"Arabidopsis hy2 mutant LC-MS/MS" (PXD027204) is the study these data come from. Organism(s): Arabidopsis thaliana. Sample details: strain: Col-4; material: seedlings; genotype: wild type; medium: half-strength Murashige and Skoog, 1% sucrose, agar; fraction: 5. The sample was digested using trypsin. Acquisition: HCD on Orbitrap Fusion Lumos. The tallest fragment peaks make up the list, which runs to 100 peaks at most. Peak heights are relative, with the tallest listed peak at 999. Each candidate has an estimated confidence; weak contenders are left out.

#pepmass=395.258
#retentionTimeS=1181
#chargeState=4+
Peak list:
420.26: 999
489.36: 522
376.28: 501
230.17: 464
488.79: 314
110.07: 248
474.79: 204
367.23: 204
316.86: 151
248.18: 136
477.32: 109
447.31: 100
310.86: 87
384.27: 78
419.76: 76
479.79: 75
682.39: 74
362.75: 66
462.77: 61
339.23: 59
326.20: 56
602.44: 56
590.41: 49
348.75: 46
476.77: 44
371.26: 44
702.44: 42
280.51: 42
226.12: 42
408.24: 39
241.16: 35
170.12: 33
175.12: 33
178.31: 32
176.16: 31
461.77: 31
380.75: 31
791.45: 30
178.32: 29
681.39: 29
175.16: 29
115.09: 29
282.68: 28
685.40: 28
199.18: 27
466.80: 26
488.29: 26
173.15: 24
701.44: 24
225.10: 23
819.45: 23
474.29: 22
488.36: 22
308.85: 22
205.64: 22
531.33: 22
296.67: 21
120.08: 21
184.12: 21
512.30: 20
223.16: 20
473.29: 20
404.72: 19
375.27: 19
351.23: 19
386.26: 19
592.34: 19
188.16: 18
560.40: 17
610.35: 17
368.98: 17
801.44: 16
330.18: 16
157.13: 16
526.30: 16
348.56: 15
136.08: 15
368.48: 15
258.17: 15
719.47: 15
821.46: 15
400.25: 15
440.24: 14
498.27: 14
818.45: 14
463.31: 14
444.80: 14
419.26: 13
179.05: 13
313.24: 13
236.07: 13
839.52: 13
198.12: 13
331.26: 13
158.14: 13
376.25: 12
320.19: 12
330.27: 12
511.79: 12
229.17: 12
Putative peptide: [+229.1629]-HK[+229.1629]DHIIK[+229.1629]
Confidence in the match: 98%
Next best: none
Modified residues: a TMT 6/10/11-plex tag on the N-terminus, a TMT 6/10/11-plex tag on K2 and a TMT 6/10/11-plex tag on K7
Molecular formula: C64[13C]12H127N16[15N]3O16
Intensity explained: 58%
Backbone bonds with an ion: 6 of 6
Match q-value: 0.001
Observed mass: 1577.003 Da
Residues whose order the peaks leave open: none
Ions assigned: 376.28 y1 | 489.36 y2 | 602.44 y3 | 367.23 b1 | 184.12 b1++ | 362.75 b2++ | 839.52 b3 | 420.26 b3++ | 280.51 b3+++ | 488.79 b4++ | 326.20 b4+++ | 479.79 b4-H2O++ | 339.23 a1 | 473.29 int K[+229.1629]D | 610.35 int K[+229.1629]DH | 110.07 immonium H | 230.17 whole tag